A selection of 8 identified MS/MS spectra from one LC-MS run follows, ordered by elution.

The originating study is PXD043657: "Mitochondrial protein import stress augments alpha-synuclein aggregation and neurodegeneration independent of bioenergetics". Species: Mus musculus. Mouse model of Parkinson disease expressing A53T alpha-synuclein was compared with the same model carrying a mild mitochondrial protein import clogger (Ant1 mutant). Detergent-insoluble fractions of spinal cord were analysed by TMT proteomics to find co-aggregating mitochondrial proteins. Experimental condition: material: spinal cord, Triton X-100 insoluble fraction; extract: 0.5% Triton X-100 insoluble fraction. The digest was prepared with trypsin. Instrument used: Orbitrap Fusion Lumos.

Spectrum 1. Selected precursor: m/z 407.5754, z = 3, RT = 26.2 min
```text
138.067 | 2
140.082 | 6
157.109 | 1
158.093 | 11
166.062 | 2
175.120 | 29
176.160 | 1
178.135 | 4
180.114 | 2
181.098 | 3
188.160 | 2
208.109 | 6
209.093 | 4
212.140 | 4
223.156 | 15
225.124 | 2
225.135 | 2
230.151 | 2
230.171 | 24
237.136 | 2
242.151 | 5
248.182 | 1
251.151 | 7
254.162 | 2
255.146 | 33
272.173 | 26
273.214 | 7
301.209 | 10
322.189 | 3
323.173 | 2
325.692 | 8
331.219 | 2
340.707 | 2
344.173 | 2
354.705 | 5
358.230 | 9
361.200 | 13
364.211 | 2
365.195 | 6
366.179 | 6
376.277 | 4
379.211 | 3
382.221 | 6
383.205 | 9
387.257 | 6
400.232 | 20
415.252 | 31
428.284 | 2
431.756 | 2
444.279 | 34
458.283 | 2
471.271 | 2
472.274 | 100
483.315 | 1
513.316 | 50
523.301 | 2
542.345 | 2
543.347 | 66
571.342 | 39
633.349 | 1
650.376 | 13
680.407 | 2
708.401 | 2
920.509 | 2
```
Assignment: (tmt)-AGGGVHIQPR
Certainty: secure
Modified residues: a TMT 6/10/11-plex tag on the N-terminus; Backbone bonds with an ion: 9 of 9; Protein: NADH dehydrogenase [ubiquinone] 1 beta subcomplex subunit 2, mitochondrial (Ndufb2, Q9CPU2); Observed mass: 1219.704 Da
Annotated peaks:
175.120,y1
272.173,y2
400.232,y3
513.316,y4
650.376,y5
325.692,y5++
920.509,y9
301.209,b1
358.230,b2
415.252,b3
472.274,b4
571.342,b5
708.401,b6
354.705,b6++
157.109,y1-H2O
158.093,y1-NH3
254.162,y2-H2O
255.146,y2-NH3
382.221,y3-H2O
383.205,y3-NH3
633.349,y5-NH3
273.214,a1
387.257,a3
444.279,a4
543.347,a5
680.407,a6
223.156,internal HI-CO
237.136,internal VH
242.151,internal IQ
251.151,internal HI
379.211,internal HIQ
230.171,whole tag

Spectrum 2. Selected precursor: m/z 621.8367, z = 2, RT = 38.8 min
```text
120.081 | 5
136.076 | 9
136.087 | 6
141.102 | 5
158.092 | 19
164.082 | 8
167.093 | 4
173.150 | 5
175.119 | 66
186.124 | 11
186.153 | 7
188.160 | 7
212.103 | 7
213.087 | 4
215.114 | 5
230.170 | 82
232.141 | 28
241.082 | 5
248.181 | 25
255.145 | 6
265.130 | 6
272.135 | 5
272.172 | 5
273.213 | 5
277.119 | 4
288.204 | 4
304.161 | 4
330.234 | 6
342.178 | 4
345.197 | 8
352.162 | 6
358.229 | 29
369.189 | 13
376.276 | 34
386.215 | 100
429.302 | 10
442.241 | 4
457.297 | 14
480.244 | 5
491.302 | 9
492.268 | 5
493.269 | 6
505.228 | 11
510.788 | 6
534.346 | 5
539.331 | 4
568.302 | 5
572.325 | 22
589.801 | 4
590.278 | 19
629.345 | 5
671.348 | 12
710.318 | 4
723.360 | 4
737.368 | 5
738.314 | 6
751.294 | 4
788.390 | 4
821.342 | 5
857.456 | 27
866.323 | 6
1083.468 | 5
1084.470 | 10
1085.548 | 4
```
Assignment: (tmt)-QVN(deam)GIDPNR
Certainty: secure
Modified residues: a TMT 6/10/11-plex tag on the N-terminus and deamidation on N3; Backbone bonds with an ion: 6 of 8; Protein: Syntaxin-binding protein 6 (Stxbp6, Q8R3T5); Observed mass: 1241.659 Da
Annotated peaks:
175.119,y1
386.215,y3
671.348,y6
358.229,b1
457.297,b2
572.325,b3
629.345,b4
857.456,b6
158.092,y1-NH3
272.135,y2-NH3
369.189,y3-NH3
330.234,a1
429.302,a2
212.103,internal PN
213.087,internal DP
230.170,whole tag

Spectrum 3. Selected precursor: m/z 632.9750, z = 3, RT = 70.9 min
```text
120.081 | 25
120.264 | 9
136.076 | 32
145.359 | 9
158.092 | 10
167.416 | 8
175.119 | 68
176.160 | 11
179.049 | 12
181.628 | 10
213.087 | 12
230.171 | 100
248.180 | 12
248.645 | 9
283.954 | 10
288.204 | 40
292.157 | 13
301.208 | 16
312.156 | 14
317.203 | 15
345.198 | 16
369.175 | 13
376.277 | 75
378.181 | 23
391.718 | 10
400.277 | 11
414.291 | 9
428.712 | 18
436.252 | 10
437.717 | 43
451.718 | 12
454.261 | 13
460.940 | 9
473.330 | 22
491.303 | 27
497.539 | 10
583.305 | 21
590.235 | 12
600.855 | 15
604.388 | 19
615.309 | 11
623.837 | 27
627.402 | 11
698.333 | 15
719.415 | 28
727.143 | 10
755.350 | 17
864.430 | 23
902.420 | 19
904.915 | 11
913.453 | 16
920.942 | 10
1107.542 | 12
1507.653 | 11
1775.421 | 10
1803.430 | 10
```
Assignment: (tmt)-SHEN(deam)GFM(ox)EDLDK(tmt)
Certainty: secure
Modified residues: a TMT 6/10/11-plex tag on the N-terminus, deamidation on N4, oxidation on M7 and a TMT 6/10/11-plex tag on K12; Backbone bonds with an ion: 10 of 11; Protein: Glutamate receptor ionotropic, NMDA 1 (Grin1, P35438); Observed mass: 1895.903 Da
Annotated peaks:
376.277,y1
491.303,y2
604.388,y3
719.415,y4
317.203,b1
454.261,b2
583.305,b3
292.157,b3++
698.333,b4
755.350,b5
378.181,b5++
902.420,b6
451.718,b6++
436.252,b2-H2O
369.175,b5-H2O++
120.081,immonium F
230.171,whole tag

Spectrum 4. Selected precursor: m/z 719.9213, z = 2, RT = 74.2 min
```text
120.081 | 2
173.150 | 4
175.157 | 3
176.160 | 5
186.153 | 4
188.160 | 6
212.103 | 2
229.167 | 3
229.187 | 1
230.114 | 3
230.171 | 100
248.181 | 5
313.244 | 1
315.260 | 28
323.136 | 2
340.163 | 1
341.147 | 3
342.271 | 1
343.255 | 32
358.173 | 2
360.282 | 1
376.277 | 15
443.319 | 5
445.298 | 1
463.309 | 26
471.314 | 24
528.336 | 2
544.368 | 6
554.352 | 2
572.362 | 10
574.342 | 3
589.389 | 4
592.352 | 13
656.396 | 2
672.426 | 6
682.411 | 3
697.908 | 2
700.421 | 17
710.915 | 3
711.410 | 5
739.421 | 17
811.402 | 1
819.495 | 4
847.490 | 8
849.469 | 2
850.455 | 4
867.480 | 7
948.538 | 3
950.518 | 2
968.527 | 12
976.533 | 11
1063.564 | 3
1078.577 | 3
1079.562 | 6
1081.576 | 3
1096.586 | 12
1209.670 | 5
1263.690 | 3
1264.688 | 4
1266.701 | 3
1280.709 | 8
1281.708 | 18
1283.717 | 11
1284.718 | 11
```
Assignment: (tmt)-IQTQFESK(tmt)
Certainty: secure
Modified residues: a TMT 6/10/11-plex tag on the N-terminus and a TMT 6/10/11-plex tag on K8; Backbone bonds with an ion: 7 of 7; Protein: Guanine nucleotide-binding protein G(o) subunit alpha (Gnao1, P18872); Observed mass: 1437.828 Da
Annotated peaks:
376.277,y1
463.309,y2
592.352,y3
739.421,y4
867.480,y5
968.527,y6
1096.586,y7
343.255,b1
471.314,b2
572.362,b3
700.421,b4
847.490,b5
976.533,b6
1063.564,b7
445.298,y2-H2O
574.342,y3-H2O
849.469,y5-H2O
850.455,y5-NH3
950.518,y6-H2O
1078.577,y7-H2O
1079.562,y7-NH3
554.352,b3-H2O
682.411,b4-H2O
315.260,a1
443.319,a2
544.368,a3
672.426,a4
819.495,a5
948.538,a6
710.915,parent-H2O++
711.410,parent-NH3++
212.103,internal QT-H2O
230.114,internal QT
340.163,internal QTQ-H2O
358.173,internal QTQ
120.081,immonium F
230.171,whole tag

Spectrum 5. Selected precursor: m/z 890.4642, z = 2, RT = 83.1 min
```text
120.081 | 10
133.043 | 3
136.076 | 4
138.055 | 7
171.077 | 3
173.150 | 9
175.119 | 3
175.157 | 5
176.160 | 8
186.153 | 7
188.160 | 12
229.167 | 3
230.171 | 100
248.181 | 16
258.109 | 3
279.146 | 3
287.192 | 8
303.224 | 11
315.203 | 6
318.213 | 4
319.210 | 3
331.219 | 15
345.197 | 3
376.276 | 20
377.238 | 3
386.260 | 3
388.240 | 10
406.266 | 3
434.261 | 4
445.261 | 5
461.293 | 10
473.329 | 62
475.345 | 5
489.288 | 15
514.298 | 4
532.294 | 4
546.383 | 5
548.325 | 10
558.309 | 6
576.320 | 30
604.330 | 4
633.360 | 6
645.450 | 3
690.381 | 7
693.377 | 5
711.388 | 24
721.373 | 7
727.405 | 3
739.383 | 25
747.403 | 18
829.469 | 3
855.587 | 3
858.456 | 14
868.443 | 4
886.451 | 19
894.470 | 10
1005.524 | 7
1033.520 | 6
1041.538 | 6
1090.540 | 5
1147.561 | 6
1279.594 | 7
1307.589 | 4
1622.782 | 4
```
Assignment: (tmt)-TGTSYFFGGC(cam)PK(tmt)
Certainty: secure
Modified residues: a TMT 6/10/11-plex tag on the N-terminus, carbamidomethylation on C10 and a TMT 6/10/11-plex tag on K12; Backbone bonds with an ion: 11 of 11; Protein: Contactin-associated protein 1 (Cntnap1, O54991); Observed mass: 1778.914 Da
Annotated peaks:
376.276,y1
473.329,y2
633.360,y3
690.381,y4
747.403,y5
894.470,y6
1041.538,y7
331.219,b1
388.240,b2
489.288,b3
576.320,b4
739.383,b5
886.451,b6
1033.520,b7
1090.540,b8
1147.561,b9
1307.589,b10
558.309,b4-H2O
721.373,b5-H2O
868.443,b6-H2O
303.224,a1
461.293,a3
548.325,a4
711.388,a5
858.456,a6
1005.524,a7
1279.594,a10
120.081,immonium F
133.043,immonium C(cam)
136.076,immonium Y
230.171,whole tag

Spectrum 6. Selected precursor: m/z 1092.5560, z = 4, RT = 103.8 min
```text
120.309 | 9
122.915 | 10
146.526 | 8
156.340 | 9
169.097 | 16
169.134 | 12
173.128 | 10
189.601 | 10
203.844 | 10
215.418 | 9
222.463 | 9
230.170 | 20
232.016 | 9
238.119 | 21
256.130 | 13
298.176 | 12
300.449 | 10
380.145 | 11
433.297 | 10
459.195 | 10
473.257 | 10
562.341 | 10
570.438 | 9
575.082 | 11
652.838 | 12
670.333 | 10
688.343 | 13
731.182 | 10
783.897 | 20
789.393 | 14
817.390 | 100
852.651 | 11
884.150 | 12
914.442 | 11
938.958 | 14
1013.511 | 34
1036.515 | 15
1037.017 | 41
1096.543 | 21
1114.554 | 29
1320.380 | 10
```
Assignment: (tmt)-QDAGSEPVTPASLAALQSDVQPVGHDYVEEVRNDEGK(tmt) selected as M+1
Certainty: probable
Modified residues: a TMT 6/10/11-plex tag on the N-terminus and a TMT 6/10/11-plex tag on K37; Backbone bonds with an ion: 11 of 36; Protein: Zinc finger RNA-binding protein (Zfr, O88532); Observed mass: 4366.195 Da (M+1 peak)
Annotated peaks:
433.297,y2
562.341,y3
652.838,y9++
783.897,y11++
1036.515,y16++
473.257,b2
688.343,b5
817.390,b6
914.442,b7
1013.511,b8
1114.554,b9
670.333,b5-H2O
1096.543,b9-H2O
789.393,a6
169.097,internal PA
238.119,internal PAS-H2O
256.130,internal PAS
298.176,internal PVT
230.170,whole tag
1037.017,y16++ 13C

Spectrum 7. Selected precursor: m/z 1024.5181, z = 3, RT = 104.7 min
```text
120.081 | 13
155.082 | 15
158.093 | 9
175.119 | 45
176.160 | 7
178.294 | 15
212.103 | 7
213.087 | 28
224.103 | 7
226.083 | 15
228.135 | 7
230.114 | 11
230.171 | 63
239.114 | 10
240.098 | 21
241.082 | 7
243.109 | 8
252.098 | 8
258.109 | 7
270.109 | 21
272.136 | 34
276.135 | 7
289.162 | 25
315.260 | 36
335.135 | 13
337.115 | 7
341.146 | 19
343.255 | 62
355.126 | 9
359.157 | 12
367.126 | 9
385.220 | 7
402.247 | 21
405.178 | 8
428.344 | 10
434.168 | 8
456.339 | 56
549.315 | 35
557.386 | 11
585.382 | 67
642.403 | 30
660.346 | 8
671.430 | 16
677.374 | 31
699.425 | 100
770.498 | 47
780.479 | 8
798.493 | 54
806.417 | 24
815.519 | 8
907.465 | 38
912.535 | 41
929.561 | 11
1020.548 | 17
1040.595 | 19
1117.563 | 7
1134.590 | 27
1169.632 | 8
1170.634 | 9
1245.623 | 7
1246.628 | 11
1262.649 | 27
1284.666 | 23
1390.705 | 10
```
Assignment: (tmt)-LLEGGVNQEDGPDQQQNLTEQFLNR
Certainty: secure
Modified residues: a TMT 6/10/11-plex tag on the N-terminus; Backbone bonds with an ion: 21 of 24; Protein: WD repeat-containing protein 47 (Wdr47, Q8CGF6); Observed mass: 3070.532 Da
Annotated peaks:
175.119,y1
289.162,y2
402.247,y3
549.315,y4
677.374,y5
806.417,y6
907.465,y7
1020.548,y8
1134.590,y9
1262.649,y10
1390.705,y11
343.255,b1
456.339,b2
585.382,b3
642.403,b4
699.425,b5
798.493,b6
912.535,b7
1040.595,b8
1169.632,b9
1284.666,b10
158.093,y1-NH3
272.136,y2-NH3
385.220,y3-NH3
660.346,y5-NH3
1117.563,y9-NH3
1245.623,y10-NH3
780.479,b6-H2O
315.260,a1
428.344,a2
557.386,a3
671.430,a5
770.498,a6
155.082,internal GP
213.087,internal PD
228.135,internal NL
230.114,internal QE-CO
240.098,internal QE-H2O
243.109,internal NQ
258.109,internal QE
270.109,internal DGP
276.135,internal QF
341.146,internal PDQ
359.157,internal TEQ
405.178,internal EQF
120.081,immonium F
230.171,whole tag
1170.634,b9 13C
1246.628,y10-NH3 13C

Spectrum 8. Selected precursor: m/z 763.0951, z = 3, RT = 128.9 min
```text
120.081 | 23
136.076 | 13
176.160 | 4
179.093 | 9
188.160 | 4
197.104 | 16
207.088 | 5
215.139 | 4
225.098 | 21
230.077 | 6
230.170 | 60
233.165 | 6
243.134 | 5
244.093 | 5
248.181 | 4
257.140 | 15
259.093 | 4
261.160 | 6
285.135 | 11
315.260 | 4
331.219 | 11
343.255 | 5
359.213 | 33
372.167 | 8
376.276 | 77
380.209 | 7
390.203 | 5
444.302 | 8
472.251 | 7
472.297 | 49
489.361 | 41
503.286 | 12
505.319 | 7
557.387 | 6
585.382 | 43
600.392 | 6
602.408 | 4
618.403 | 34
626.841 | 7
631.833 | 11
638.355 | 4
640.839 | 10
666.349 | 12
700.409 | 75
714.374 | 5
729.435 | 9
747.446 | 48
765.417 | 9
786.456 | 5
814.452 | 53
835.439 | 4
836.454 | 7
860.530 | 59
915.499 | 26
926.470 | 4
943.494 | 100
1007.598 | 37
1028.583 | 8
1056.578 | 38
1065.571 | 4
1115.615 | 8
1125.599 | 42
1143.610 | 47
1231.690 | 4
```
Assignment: (tmt)-ELIN(deam)NELSHFLEEIK(tmt)
Certainty: secure
Modified residues: a TMT 6/10/11-plex tag on the N-terminus, deamidation on N4 and a TMT 6/10/11-plex tag on K15; Backbone bonds with an ion: 14 of 14; Protein: Protein S100-B (S100b, P50114); Observed mass: 2286.263 Da
Annotated peaks:
376.276,y1
489.361,y2
618.403,y3
747.446,y4
860.530,y5
1007.598,y6
1231.690,y8
359.213,b1
472.297,b2
585.382,b3
700.409,b4
814.452,b5
943.494,b6
1056.578,b7
1143.610,b8
640.839,b9++
714.374,b10++
835.439,b12++
600.392,y3-H2O
729.435,y4-H2O
926.470,b6-NH3
1125.599,b8-H2O
631.833,b9-H2O++
331.219,a1
444.302,a2
557.387,a3
786.456,a5
915.499,a6
1028.583,a7
1115.615,a8
197.104,internal SH-CO
207.088,internal SH-H2O
215.139,internal EL-CO
225.098,internal SH
230.077,internal N(deam)N
233.165,internal FL-CO
243.134,internal EL
244.093,internal NE
257.140,internal HF-CO
259.093,internal EE
261.160,internal FL
285.135,internal HF
372.167,internal SHF
390.203,internal FLE
120.081,immonium F
230.170,whole tag